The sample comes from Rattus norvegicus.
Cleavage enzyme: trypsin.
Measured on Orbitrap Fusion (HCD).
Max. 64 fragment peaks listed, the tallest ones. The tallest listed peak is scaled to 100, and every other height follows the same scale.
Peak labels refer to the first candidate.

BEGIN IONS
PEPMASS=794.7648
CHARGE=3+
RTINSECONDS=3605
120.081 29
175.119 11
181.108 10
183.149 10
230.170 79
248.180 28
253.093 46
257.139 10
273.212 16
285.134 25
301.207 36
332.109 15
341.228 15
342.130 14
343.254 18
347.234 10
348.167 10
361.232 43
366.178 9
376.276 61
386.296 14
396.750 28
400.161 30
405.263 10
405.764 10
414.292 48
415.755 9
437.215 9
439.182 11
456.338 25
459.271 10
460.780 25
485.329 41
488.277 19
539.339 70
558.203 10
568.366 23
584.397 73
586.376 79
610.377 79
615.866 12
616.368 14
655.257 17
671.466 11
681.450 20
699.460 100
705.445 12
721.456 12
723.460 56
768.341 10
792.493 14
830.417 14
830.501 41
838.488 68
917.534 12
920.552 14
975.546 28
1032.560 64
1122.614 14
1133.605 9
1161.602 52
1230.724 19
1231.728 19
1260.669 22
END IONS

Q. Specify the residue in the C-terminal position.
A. It is lysine (K).

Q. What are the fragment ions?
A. 376.28 -> y1 +K(+229.16) | 539.34 -> y2 +Y | 610.38 -> y3 +A | 723.46 -> y4 +I | 838.49 -> y5 +D | 975.55 -> y6 +H | 488.28 -> y6^2 | 1122.61 -> y7 +F | 301.21 -> b1 +(+229.16)-A | 414.29 -> b2 +I | 485.33 -> b3 +A | 586.38 -> b4 +T | 699.46 -> b5 +L | 830.50 -> b6 +M | 917.53 -> b7 +S | 1032.56 -> b8 +D | 1161.60 -> b9 +E | 1260.67 -> b10 +V | 830.42 -> b13^2 +FHD | 705.45 -> y4-H2O | 568.37 -> b4-H2O | 681.45 -> b5-H2O | 273.21 -> a1 | 386.30 -> a2 | 671.47 -> a5 | 1133.61 -> a9 | 253.09 -> int HD | 257.14 -> int FH-CO | 285.13 -> int FH | 332.11 -> int SDE | 366.18 -> int HDI | 400.16 -> int FHD | 437.22 -> int HDIA | 120.08 -> imm F | 230.17 -> whole tag

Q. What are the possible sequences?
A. (+229.16)-AIATLMSDEVFHDIAYK(+229.16)
Chance of being right: 99%

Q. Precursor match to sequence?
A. The computed m/z is 794.7642; the error is therefore +0.8 ppm.

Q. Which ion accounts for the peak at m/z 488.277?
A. The peak at m/z 488.277 belongs to y6^2, i.e. the last 6 residues (HDIAYK), charge 2+.